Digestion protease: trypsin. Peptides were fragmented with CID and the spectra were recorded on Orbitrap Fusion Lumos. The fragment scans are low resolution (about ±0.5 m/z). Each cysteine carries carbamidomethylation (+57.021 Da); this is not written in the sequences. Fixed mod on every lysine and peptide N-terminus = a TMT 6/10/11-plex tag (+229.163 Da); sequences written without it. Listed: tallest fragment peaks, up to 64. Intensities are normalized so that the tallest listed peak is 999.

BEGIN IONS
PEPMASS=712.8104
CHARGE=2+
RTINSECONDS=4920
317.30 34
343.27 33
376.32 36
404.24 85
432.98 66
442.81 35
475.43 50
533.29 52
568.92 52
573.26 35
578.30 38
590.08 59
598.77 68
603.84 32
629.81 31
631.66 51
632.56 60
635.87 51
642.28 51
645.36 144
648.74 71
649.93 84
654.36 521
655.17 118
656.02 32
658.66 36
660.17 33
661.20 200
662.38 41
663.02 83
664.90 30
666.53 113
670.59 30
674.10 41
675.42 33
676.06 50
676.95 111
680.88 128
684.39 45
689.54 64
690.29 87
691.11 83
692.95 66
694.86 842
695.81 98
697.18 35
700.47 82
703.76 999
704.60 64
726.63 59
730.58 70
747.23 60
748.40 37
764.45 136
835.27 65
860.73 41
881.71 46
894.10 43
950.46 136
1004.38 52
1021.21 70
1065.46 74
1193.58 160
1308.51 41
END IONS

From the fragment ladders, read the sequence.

The precursor appears at m/z 712.8104 with charge 2+; its neutral mass is 1423.606 Da.

Take a proton (1.007) as the start and read the b series from the N-terminus:
b1 317.30: +316.29 = S with the terminal +229.16
b2 404.24: +86.94 = S
b4 661.20: +256.96 = a gap (could be A + W, or C(+57.02) + P, or E + Q, or R + T, in either order)
b6 835.27: +174.07 = tentatively S + S
b7 950.46: +115.19 = D
b8 1065.46: +115.00 = D
b9 1193.58: +128.12 = Q
Final b -> MH+ less water: 213.02 = a gap (could be G + R, or N + V, in either order)

Together the steps give SS[256.96 Da][174.07 Da]DDQ[213.02 Da], with each open stretch written as its mass.

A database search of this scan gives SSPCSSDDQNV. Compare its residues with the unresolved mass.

Gap 256.96 -> PC[Carbamidomethyl] (257.083)
Gap 174.07 -> SS (174.064)
Gap 213.02 -> NV (213.111)
Calculated mass 1423.609 Da; observed 1423.606 Da.

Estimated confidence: very high, 99%
Explained peaks: 475.43 -> y4+, 764.45 -> y7+ +SSD, 317.30 -> b1+ +S, 404.24 -> b2+ +S, 661.20 -> b4+ +PC, 835.27 -> b6+ +SS, 950.46 -> b7+ +D, 1065.46 -> b8+ +D, 1193.58 -> b9+ +Q, 343.27 -> y3-NH3+, 573.26 -> y5-NH3+, 660.17 -> y6-NH3+, 747.23 -> y7-NH3+, 1004.38 -> y9-NH3+, 376.32 -> a2+, 703.76 -> p-H2O++, 662.38 -> b4+ iso1